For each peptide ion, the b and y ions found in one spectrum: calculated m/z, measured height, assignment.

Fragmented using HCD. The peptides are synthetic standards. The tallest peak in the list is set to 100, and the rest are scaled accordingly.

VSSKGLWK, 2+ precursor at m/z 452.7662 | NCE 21
147.113 26 y1
187.108 35 b2
333.192 12 y2
359.716 30 y6++
402.235 3 b4
403.232 100 y7++
446.276 3 y3
503.298 19 y4
572.340 10 b6
631.393 9 y5
718.425 69 y6
758.420 26 b7
805.457 62 y7

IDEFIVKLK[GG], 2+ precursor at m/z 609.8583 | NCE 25
229.118 56 b2
261.156 35 y1
358.161 47 b3
374.240 28 y2
502.335 49 y3
505.229 34 b4
553.316 47 y8++
601.403 100 y4
618.313 20 b5
714.487 62 y5
861.556 58 y6
990.598 33 y7
1105.625 33 y8

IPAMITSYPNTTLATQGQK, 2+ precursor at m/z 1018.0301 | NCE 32
147.113 4 y1
211.144 15 b2
275.171 2 y2
282.181 30 b3
332.193 11 y3
413.222 61 b4
460.251 11 y4
526.306 14 b5
561.299 28 y5
579.809 2 y11++
627.353 4 b6
632.336 27 y6
661.341 2 y12++
714.385 3 b7
745.420 12 y7
846.468 10 y8
877.449 4 b8
947.516 7 y9
961.488 2 y18++
1061.559 5 y10
1158.611 100 y11
1321.675 20 y12
1408.707 21 y13
1509.754 30 y14
1622.838 9 y15
1753.879 2 y16
1824.916 4 y17

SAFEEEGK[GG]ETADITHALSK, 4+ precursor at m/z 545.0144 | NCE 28
147.113 27 y1
159.076 61 b2
234.145 21 y2
278.166 7 y5++
306.145 8 b3
347.229 15 y3
385.232 12 y7++
418.266 6 y4
442.745 9 y8++
476.588 6 y12+++
478.264 14 y9++
495.595 15 y13+++
528.788 24 y10++
555.325 16 y5
581.623 12 y15+++
593.309 21 y11++
624.638 10 y16+++
656.373 34 y6
673.660 100 y17+++
714.378 8 y12++
742.889 32 y13++
769.457 12 y7
807.410 22 y14++
871.931 45 y15++
884.484 26 y8
936.453 17 y16++
955.521 9 y9
1056.568 9 y10
1185.611 7 y11

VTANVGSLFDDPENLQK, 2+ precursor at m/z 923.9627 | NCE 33
147.113 6 y1
201.123 20 b2
272.160 2 b3
275.171 8 y2
386.203 41 b4
388.255 8 y3
485.272 19 b5
502.298 16 y4
542.293 2 b6
629.325 1 b7
631.341 2 y5
728.394 100 y6
742.409 1 b8
843.421 17 y7
958.448 16 y8
1105.516 35 y9
1218.600 16 y10
1305.632 12 y11
1345.627 4 b13
1362.654 54 y12
1461.722 7 y13
1575.765 2 y14

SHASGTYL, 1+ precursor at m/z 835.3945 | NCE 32
225.098 100 b2
295.165 10 y2
296.135 88 b3
383.167 19 b4
440.189 15 b5
541.237 24 b6
611.304 4 y6
704.300 14 b7
748.362 6 y7

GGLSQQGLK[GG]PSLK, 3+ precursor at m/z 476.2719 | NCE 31
115.050 11 b2
147.113 11 y1
222.644 5 y4++
228.134 8 b3
260.197 6 y2
315.166 4 b4
343.713 7 y5++
347.229 6 y3
400.255 4 y6++
428.766 4 y7++
443.225 2 b5
444.282 100 y4
492.795 7 y8++
556.825 3 y9++
571.283 1 b6
600.341 23 y10++
628.305 2 b7
656.883 3 y11++
686.420 26 y5
741.389 1 b8
799.504 7 y6
856.525 31 y7
984.584 15 y8

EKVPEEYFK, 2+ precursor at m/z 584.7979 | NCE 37
147.113 16 y1
258.145 26 b2
294.181 26 y2
357.213 58 b3
406.695 10 y6++
457.245 29 y3
586.287 23 y4
715.330 10 y5
812.383 100 y6
911.451 19 y7

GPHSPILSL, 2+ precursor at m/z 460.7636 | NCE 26
132.102 35 y1
219.134 100 y2
292.140 4 b3
295.158 4 b6++
332.218 7 y3
351.700 4 b7++
379.172 12 b4
395.216 11 b8++
476.225 2 b5
589.309 31 b6
702.393 61 b7
789.425 34 b8

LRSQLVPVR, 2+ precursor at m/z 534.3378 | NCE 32
175.119 100 y1
270.192 14 b2
274.187 1 y2
299.687 3 b5++
349.221 5 b6++
357.224 5 b3
371.240 39 y3
397.748 4 b7++
470.309 15 y4
477.796 9 y8++
485.283 6 b4
583.393 17 y5
598.367 18 b5
697.436 59 b6
711.451 11 y6
794.488 2 b7
798.483 59 y7
893.557 30 b8